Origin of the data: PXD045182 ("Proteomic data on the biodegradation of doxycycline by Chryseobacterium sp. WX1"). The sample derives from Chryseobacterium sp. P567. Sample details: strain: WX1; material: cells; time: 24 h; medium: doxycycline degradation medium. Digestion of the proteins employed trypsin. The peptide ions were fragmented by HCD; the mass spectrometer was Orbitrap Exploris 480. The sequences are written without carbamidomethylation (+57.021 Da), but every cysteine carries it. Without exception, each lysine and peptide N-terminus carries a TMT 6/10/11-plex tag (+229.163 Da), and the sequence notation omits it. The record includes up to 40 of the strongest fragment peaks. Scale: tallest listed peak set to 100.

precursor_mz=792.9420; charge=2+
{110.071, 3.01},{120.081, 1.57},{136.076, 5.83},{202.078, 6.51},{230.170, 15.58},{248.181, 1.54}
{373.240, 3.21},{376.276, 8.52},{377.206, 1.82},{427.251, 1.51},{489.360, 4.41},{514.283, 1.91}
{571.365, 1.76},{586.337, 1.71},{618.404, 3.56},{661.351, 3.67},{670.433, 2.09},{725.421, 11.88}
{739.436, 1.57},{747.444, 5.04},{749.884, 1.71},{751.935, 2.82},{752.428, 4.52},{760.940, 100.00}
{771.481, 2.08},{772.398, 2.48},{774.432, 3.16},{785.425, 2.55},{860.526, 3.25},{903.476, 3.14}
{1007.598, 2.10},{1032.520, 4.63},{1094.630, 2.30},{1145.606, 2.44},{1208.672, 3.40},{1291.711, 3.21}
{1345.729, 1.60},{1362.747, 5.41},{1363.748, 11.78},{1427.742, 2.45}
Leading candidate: M[+15.9949]NSFIEELK (prob. 90%)
Monoisotopic mass: 1583.8635 Da; Mass error: +3.8 ppm; Matched intensity: 68%; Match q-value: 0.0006; Precursor neutral mass: 1583.869 Da; Order not shown by the fragments: none
Fragment assignments: 376.276 -> y1 +K, 489.360 -> y2 +L, 618.404 -> y3 +E, 747.444 -> y4 +E, 860.526 -> y5 +I, 1007.598 -> y6 +F, 1094.630 -> y7 +S, 1208.672 -> y8 +N, 377.206 -> b1 +M[+15.9949], 427.251 -> b2-CH4SO, 514.283 -> b3-CH4SO, 661.351 -> b4-CH4SO, 774.432 -> b5-CH4SO, 903.476 -> b6-CH4SO, 1032.520 -> b7-CH4SO, 1145.606 -> b8-CH4SO, 760.940 -> precursor-CH4SO++, 120.081 -> imm F, 230.170 -> tag ion